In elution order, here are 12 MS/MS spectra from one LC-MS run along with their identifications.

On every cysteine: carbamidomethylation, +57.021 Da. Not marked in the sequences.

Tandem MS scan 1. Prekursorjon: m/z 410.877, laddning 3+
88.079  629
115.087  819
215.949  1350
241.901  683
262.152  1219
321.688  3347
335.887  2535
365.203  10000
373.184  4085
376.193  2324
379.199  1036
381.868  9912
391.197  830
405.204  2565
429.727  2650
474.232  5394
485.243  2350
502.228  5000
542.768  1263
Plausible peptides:
1. RTDEVRPDRS (confidence 0.90)
Molecular formula: C48H83N19O19; Protein match: Uncharacterized protein (FRAAL1536, Q0RQI2); Protein positions: 211-220; Precursor neutral mass: 1229.609 Da
Fragment assignments: 262.152 y2, 474.232 y4, 365.203 y6^2, 429.727 y7^2, 373.184 b3, 502.228 b4, 379.199 b6^2, 485.243 b8^2, 405.204 prec-NH3^3

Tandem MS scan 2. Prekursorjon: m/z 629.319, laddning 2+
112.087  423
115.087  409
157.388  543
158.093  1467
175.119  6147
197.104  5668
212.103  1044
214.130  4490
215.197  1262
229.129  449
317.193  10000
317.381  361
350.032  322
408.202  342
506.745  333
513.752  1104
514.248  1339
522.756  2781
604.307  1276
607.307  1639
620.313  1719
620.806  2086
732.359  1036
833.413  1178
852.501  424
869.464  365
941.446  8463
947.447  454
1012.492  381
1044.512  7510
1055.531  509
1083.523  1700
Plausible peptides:
1. GRPNTQATDAAR (confidence 0.99)
Molecular formula: C49H84N20O19; Protein match: VWFA domain-containing protein (FRAAL2157, Q0RNT0); Protein positions: 207-218; Precursor neutral mass: 1256.623 Da
Fragment assignments: 175.119 y1, 317.193 y3, 604.307 y6, 732.359 y7, 833.413 y8, 947.447 y9, 1044.512 y10, 522.756 y10^2, 214.130 b2, 941.446 b9, 1012.492 b10, 506.745 b10^2, 1083.523 b11, 158.093 y1-NH3, 229.129 y2-NH3, 513.752 y10-H2O^2, 514.248 y10-NH3^2, 197.104 b2-NH3, 408.202 b4-NH3, 1055.531 a11, 620.313 prec-H2O^2, 620.806 prec-NH3^2, 212.103 PN internal, 112.087 imm. R-NH3

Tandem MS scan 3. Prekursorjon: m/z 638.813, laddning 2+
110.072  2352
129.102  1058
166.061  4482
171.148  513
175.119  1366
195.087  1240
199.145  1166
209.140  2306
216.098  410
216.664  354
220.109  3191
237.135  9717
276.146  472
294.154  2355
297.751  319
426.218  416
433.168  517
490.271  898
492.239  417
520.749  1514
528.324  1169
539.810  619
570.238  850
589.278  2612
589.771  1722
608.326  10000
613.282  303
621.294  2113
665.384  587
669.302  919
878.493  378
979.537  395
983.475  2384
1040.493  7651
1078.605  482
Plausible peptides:
1. VHGPYDPAHGAR (confidence 0.90)
Molecular formula: C56H81N19O16; Protein match: Isoamylase (iam, Q0RNW9); Protein positions: 100-111; Precursor neutral mass: 1275.611 Da
Fragment assignments: 175.119 y1, 608.326 y6, 983.475 y9, 492.239 y9^2, 1040.493 y10, 520.749 y10^2, 589.278 y11^2, 237.135 b2, 294.154 b3, 669.302 b6, 276.146 b3-H2O, 209.140 a2, 195.087 HG internal, 110.072 imm. H

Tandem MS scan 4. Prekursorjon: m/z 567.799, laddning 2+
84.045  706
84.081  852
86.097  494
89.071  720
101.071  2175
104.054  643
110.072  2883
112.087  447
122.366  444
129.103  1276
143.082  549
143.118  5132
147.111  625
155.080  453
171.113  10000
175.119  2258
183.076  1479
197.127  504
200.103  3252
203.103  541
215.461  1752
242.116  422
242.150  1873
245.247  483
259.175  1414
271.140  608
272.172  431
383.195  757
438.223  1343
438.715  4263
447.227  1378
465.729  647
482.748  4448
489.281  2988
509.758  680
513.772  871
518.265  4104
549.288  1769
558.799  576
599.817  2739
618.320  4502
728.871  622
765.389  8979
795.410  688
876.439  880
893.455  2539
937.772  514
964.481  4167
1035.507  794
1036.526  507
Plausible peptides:
1. VAAQFEGREK (confidence 0.99)
Molecular formula: C49H79N15O16; Protein match: Polyribonucleotide nucleotidyltransferase (pnp, Q0RDT1); Protein positions: 306-315; Precursor neutral mass: 1133.583 Da
Fragment assignments: 147.111 y1, 489.281 y4, 618.320 y5, 765.389 y6, 383.195 y6^2, 893.455 y7, 447.227 y7^2, 964.481 y8, 482.748 y8^2, 1035.507 y9, 518.265 y9^2, 171.113 b2, 242.150 b3, 129.103 y1-H2O, 438.223 y7-H2O^2, 438.715 y7-NH3^2, 509.758 y9-NH3^2, 143.118 a2, 558.799 prec-H2O^2, 143.082 AA internal, 200.103 AQ internal, 271.140 AAQ internal, 84.045 imm. E-H2O, 84.081 imm. K-NH3, 101.071 imm. Q, 112.087 imm. R-NH3

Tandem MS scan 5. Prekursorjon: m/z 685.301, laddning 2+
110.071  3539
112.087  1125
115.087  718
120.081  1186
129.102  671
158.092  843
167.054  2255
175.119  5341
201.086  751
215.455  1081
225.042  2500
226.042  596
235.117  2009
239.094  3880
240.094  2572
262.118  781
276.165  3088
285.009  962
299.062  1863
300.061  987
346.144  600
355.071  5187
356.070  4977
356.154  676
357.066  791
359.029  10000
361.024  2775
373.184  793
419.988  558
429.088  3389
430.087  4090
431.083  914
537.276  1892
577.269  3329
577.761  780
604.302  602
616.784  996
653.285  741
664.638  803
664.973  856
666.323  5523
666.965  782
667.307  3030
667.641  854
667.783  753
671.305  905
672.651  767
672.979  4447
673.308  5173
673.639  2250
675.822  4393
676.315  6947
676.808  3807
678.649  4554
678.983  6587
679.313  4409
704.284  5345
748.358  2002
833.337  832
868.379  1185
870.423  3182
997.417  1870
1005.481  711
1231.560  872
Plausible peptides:
1. SERESDEFGTGR (confidence 0.99)
Molecular formula: C54H84N18O24; Protein match: 2-C-methyl-D-erythritol 4-phosphate cytidylyltransferase (FRAAL6243, Q0RCF9); Protein positions: 268-279; Precursor neutral mass: 1368.587 Da
Fragment assignments: 175.119 y1, 537.276 y5, 666.323 y6, 868.379 y8, 997.417 y9, 577.269 y10^2, 373.184 b3, 704.284 b6, 833.337 b7, 158.092 y1-NH3, 356.154 b3-NH3, 112.087 imm. R-NH3, 120.081 imm. F

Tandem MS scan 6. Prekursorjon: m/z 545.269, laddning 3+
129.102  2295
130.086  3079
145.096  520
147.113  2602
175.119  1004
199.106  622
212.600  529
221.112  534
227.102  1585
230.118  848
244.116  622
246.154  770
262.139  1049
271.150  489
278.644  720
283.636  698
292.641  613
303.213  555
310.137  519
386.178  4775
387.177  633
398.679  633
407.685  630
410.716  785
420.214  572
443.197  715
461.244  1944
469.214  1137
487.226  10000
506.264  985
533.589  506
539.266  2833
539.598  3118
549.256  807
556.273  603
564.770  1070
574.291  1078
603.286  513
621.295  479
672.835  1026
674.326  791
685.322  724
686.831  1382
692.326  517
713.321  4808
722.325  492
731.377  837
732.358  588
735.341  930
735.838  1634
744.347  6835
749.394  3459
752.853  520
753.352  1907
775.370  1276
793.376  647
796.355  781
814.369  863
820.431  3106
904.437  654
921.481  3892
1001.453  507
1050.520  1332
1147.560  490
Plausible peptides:
1. RNDTPETASRPFDK (confidence 0.99)
Molecular formula: C68H108N22O25; Protein match: Beta-ketoacyl-ACP synthase II (fab, Q0RE11); Protein positions: 209-222; Precursor neutral mass: 1632.785 Da
Fragment assignments: 147.113 y1, 262.139 y2, 506.264 y4, 749.394 y6, 820.431 y7, 410.716 y7^2, 921.481 y8, 461.244 y8^2, 1050.520 y9, 574.291 y10^2, 271.150 b2, 386.178 b3, 487.226 b4, 244.116 b4^2, 292.641 b5^2, 713.321 b6, 814.369 b7, 407.685 b7^2, 564.770 b10^2, 686.831 b12^2, 744.347 b13^2, 129.102 y1-H2O, 130.086 y1-NH3, 731.377 y6-H2O, 469.214 b4-H2O, 283.636 b5-H2O^2, 796.355 b7-H2O, 398.679 b7-H2O^2, 735.341 b13-H2O^2, 735.838 b13-NH3^2, 685.322 a6, 539.266 prec-H2O^3, 539.598 prec-NH3^3, 199.106 TP internal, 227.102 PE internal

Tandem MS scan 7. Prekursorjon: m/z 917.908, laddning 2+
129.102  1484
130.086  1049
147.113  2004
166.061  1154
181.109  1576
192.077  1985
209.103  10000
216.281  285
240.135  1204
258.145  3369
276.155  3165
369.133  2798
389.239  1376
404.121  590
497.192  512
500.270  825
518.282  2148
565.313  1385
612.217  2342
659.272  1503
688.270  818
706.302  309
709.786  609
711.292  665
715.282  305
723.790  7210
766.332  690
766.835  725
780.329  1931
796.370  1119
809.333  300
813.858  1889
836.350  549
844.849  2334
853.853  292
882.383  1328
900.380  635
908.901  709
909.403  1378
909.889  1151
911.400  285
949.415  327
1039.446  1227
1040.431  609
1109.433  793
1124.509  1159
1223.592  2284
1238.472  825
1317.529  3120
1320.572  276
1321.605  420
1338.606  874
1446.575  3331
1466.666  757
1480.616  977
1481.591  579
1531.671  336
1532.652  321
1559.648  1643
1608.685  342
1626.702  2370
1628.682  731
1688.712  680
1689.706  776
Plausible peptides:
1. AHCQDVGRDYDEIEK (confidence 0.99)
Molecular formula: C75H115N23O29S; Protein match: Monooxygenase (FRAAL3435, Q0RK79); Protein positions: 216-230; Precursor neutral mass: 1833.801 Da
Fragment assignments: 147.113 y1, 276.155 y2, 389.239 y3, 518.282 y4, 796.370 y6, 911.400 y7, 1124.509 y9, 1223.592 y10, 1338.606 y11, 1466.666 y12, 1626.702 y13, 813.858 y13^2, 882.383 y14^2, 209.103 b2, 369.133 b3, 497.192 b4, 612.217 b5, 711.292 b6, 1039.446 b9, 1317.529 b11, 659.272 b11^2, 1446.575 b12, 723.790 b12^2, 1559.648 b13, 780.329 b13^2, 1688.712 b14, 844.849 b14^2, 129.102 y1-H2O, 130.086 y1-NH3, 258.145 y2-H2O, 500.270 y4-H2O, 1321.605 y11-NH3, 1608.685 y13-H2O, 715.282 b12-NH3^2, 836.350 b14-NH3^2, 181.109 a2, 908.901 prec-H2O^2, 909.403 prec-NH3^2, 404.121 CQD internal, 1689.706 b14 iso1

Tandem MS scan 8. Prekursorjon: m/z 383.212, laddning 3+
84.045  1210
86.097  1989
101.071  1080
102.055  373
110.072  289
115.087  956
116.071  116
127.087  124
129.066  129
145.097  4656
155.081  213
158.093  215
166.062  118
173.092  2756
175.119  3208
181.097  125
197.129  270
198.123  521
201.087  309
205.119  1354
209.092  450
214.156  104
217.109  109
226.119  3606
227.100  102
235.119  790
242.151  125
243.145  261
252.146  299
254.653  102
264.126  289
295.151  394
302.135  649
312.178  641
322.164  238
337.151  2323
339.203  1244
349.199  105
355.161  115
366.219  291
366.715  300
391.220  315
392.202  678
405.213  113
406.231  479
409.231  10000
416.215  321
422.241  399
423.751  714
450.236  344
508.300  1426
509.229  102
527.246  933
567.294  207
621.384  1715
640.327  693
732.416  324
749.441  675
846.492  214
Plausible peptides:
1. TAEPQLVPHR (confidence 0.99)
Molecular formula: C50H82N16O15; Protein match: 6-phosphogluconolactonase (devB, Q0RH15); Protein positions: 2-11; Precursor neutral mass: 1146.614 Da
Fragment assignments: 175.119 y1, 312.178 y2, 409.231 y3, 205.119 y3^2, 508.300 y4, 254.653 y4^2, 621.384 y5, 749.441 y6, 846.492 y7, 423.751 y7^2, 173.092 b2, 302.135 b3, 527.246 b5, 640.327 b6, 158.093 y1-NH3, 295.151 y2-NH3, 391.220 y3-H2O, 392.202 y3-NH3, 732.416 y6-NH3, 366.715 y6-NH3^2, 155.081 b2-H2O, 145.097 a2, 197.129 VP internal, 198.123 PQ-CO internal, 201.087 AE internal, 214.156 QL-CO internal, 226.119 PQ internal, 235.119 PH internal, 242.151 QL internal, 337.151 EPQ-H2O internal, 339.203 PQL internal, 355.161 EPQ internal, 84.045 imm. E-H2O, 86.097 imm. L/I, 101.071 imm. Q, 102.055 imm. E, 110.072 imm. H

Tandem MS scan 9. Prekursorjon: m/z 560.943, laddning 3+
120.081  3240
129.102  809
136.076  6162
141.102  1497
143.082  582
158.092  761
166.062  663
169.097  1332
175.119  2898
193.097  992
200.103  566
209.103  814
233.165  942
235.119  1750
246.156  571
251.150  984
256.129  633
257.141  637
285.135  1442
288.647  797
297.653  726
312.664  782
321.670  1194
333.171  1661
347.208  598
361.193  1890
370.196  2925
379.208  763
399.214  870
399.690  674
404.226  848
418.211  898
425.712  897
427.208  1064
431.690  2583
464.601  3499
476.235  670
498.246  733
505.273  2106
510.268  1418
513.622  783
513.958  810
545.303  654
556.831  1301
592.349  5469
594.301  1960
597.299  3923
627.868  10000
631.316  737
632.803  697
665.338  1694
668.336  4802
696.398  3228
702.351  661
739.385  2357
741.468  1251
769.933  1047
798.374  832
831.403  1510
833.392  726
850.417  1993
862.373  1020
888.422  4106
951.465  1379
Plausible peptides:
1. HLQTNAQGYASYTAR (confidence 0.99)
Molecular formula: C72H109N23O24; Protein match: Peptidase (FRAAL0640, Q0RSY9); Protein positions: 125-139; Precursor neutral mass: 1679.807 Da
Fragment assignments: 175.119 y1, 246.156 y2, 347.208 y3, 510.268 y4, 597.299 y5, 668.336 y6, 831.403 y7, 888.422 y8, 251.150 b2, 379.208 b3, 594.301 b5, 297.653 b5^2, 665.338 b6, 333.171 b6^2, 850.417 b8, 425.712 b8^2, 158.092 y1-NH3, 288.647 b5-H2O^2, 833.392 b8-NH3, 136.076 imm. Y

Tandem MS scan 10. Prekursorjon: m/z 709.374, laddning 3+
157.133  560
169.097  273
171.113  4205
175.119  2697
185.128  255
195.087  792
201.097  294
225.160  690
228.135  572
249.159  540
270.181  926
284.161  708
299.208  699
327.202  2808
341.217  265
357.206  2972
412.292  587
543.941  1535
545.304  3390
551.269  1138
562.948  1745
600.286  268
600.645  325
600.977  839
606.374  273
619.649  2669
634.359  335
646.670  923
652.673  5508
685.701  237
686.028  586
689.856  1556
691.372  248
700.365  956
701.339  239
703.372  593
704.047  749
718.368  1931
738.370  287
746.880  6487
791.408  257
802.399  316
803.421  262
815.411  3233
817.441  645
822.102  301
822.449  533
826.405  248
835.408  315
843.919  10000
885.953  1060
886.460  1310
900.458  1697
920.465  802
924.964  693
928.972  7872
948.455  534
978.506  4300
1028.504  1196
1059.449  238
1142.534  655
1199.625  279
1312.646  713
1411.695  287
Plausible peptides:
1. AVVGIGHGGPPRPEAADGLAER (confidence 0.99)
Molecular formula: C91H148N30O29; Protein match: UspA domain-containing protein (FRAAL6772, Q0RAZ3); Protein positions: 17-38; Precursor neutral mass: 2125.100 Da
Fragment assignments: 175.119 y1, 545.304 y5, 802.399 y8, 1028.504 y10, 689.856 y13^2, 718.368 y14^2, 746.880 y15^2, 815.411 y16^2, 843.919 y17^2, 900.458 y18^2, 928.972 y19^2, 619.649 y19^3, 978.506 y20^2, 652.673 y20^3, 685.701 y21^3, 171.113 b2, 270.181 b3, 327.202 b4, 791.408 b17^2, 738.370 y15-NH3^2, 835.408 y17-NH3^2, 920.465 y19-NH3^2, 299.208 a4, 703.372 prec-H2O^3, 157.133 LA-CO internal, 185.128 LA internal, 195.087 GH internal, 228.135 GIG internal

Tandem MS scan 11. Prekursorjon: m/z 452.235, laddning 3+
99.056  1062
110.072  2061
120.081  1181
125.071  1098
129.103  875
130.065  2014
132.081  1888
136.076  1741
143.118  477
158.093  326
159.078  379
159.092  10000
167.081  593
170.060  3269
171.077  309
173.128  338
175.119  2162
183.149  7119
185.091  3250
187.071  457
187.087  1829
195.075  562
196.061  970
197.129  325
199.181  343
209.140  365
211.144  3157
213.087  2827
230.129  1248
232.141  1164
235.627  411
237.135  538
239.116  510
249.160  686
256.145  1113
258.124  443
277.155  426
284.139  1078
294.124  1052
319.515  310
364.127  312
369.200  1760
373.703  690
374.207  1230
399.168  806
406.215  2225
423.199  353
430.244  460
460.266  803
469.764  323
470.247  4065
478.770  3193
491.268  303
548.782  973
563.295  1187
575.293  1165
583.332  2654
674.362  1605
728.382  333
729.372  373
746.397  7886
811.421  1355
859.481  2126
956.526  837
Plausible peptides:
1. DPWPIYLTHGR (confidence 0.99)
Molecular formula: C64H91N17O16; Protein match: Glutamate-1-semialdehyde aminotransferase (Aminomutase), PLP-dependent (FRAAL6024, Q0RD26); Protein positions: 61-71; Precursor neutral mass: 1353.683 Da
Fragment assignments: 175.119 y1, 232.141 y2, 369.200 y3, 470.247 y4, 235.627 y4^2, 583.332 y5, 746.397 y6, 373.703 y6^2, 859.481 y7, 430.244 y7^2, 956.526 y8, 478.770 y8^2, 319.515 y8^3, 213.087 b2, 399.168 b3, 158.093 y1-NH3, 728.382 y6-H2O, 729.372 y6-NH3, 469.764 y8-H2O^2, 563.295 y9-NH3^2, 195.075 b2-H2O, 185.091 a2, 183.149 PI-CO internal, 211.144 PI internal, 239.116 TH internal, 249.160 IY-CO internal, 256.145 PW-CO internal, 277.155 IY internal, 284.139 PW internal, 374.207 PIY internal, 110.072 imm. H, 136.076 imm. Y, 159.092 imm. W
Probable co-eluting peptide: AWDAVHVDVWR/3 at m/z 451.89, with 258.124 b2, 460.266 y3, 575.293 y4, 674.362 y5, 811.421 y6

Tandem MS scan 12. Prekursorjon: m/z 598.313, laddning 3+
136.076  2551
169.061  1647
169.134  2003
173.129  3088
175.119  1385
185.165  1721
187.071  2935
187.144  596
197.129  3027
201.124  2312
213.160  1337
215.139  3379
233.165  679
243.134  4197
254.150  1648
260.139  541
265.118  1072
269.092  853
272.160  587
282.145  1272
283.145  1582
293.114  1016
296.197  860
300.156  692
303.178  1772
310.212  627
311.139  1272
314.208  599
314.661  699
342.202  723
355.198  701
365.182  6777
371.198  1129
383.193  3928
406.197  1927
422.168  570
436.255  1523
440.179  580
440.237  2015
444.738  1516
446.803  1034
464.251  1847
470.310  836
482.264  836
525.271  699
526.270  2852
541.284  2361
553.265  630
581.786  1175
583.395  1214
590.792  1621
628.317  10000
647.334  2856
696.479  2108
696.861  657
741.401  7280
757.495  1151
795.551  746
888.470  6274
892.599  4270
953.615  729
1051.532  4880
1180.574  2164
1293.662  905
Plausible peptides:
1. EGLTVLEYFISTHGAR (confidence 0.99)
Molecular formula: C81H125N21O25; Protein match: DNA-directed RNA polymerase subunit beta' (rpoC, Q0RRS9); Protein positions: 828-843; Precursor neutral mass: 1791.917 Da
Fragment assignments: 175.119 y1, 303.178 y3, 440.237 y4, 541.284 y5, 628.317 y6, 314.661 y6^2, 741.401 y7, 888.470 y8, 444.738 y8^2, 1051.532 y9, 526.270 y9^2, 1180.574 y10, 590.792 y10^2, 1293.662 y11, 647.334 y11^2, 696.861 y12^2, 187.071 b2, 300.156 b3, 581.786 y10-H2O^2, 169.061 b2-H2O, 282.145 b3-H2O, 383.193 b4-H2O, 482.264 b5-H2O, 272.160 a3, 173.129 TV-CO internal, 185.165 VL-CO internal, 187.144 LT-CO internal, 197.129 LT-H2O internal, 201.124 TV internal, 213.160 VL internal, 215.139 LT internal, 243.134 LE internal, 265.118 EY-CO internal, 283.145 YF-CO internal, 293.114 EY internal, 296.197 LTV-H2O internal, 311.139 YF internal, 314.208 LTV internal, 342.202 VLE internal, 406.197 LEY internal, 422.168 EYF-H2O internal, 440.179 EYF internal, 553.265 LEYF internal, 136.076 imm. Y

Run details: The biological source of the sample is Frankia alni ACN14a. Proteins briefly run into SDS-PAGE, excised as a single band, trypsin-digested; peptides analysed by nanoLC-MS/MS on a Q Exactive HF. The sample: strain: ACN14a. Digestion: trypsin.